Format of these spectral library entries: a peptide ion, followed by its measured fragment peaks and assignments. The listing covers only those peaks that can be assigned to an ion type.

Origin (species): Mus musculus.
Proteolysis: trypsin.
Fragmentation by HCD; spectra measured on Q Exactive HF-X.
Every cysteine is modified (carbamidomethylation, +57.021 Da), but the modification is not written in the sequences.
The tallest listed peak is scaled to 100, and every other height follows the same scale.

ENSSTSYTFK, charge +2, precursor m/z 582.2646
-----
102.055 ... 11 (a1);
129.102 ... 100 (y1-H2O);
136.076 ... 13 (imm. Y);
147.113 ... 13 (y1);
226.082 ... 18 (b2-H2O);
294.182 ... 10 (y2);
395.229 ... 10 (y3);
628.305 ... 34 (y5-NH3);
645.326 ... 17 (y5);
746.370 ... 20 (y6);
833.403 ... 14 (y7);
920.434 ... 14 (y8)
-----
ID confidence: very strong, 99%

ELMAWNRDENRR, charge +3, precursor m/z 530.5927
-----
102.055 ... 15 (a1);
104.053 ... 14 (imm. M);
175.119 ... 33 (y1);
215.139 ... 62 (a2);
223.135 ... 17 (y3^2+);
243.134 ... 24 (b2);
287.657 ... 26 (y4^2+);
356.163 ... 9 (b3-H2O);
449.882 ... 12 (y10^3+);
487.578 ... 13 (y11^3+);
524.588 ... 100 (precursor-H2O^3+);
564.769 ... 12 (y8-NH3^2+);
573.280 ... 9 (y8^2+);
600.290 ... 25 (y9-NH3^2+);
608.799 ... 25 (y9^2+);
665.316 ... 17 (y10-H2O^2+);
665.811 ... 30 (y10-NH3^2+);
674.319 ... 34 (y10^2+)
-----
ID confidence: very strong, 99%